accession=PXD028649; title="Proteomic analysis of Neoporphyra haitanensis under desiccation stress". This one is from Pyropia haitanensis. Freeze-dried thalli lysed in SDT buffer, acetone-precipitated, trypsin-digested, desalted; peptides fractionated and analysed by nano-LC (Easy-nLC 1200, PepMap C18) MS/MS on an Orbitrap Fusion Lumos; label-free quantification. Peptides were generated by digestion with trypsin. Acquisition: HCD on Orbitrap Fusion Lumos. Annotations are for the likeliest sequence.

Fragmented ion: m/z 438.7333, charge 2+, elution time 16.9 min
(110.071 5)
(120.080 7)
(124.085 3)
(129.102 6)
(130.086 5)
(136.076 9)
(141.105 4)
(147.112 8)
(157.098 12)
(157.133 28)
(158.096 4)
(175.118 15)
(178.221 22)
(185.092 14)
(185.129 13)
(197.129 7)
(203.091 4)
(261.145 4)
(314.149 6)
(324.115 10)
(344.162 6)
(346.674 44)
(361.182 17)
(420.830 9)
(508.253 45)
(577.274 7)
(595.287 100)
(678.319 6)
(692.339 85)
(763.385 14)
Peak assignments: 175.118 y1 +R, 361.182 y3 +GE, 508.253 y4 +F, 595.287 y5 +S, 692.339 y6 +P, 346.674 y6²⁺, 763.385 y7 +A, 185.129 b2 +IA, 344.162 y3-NH3, 577.274 y5-H2O, 157.133 a2, 157.098 int. PS-CO, 185.092 int. PS, 120.080 imm(F)
Top candidate: IAPSFGER (confidence 99%)
Modifications: none | Formula: C39H61N11O12 | Share of listed intensity explained: 78% | Bond coverage: 6 of 7 | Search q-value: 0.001 | Neutral mass: 875.452 Da | Order taken from the database: G6-E7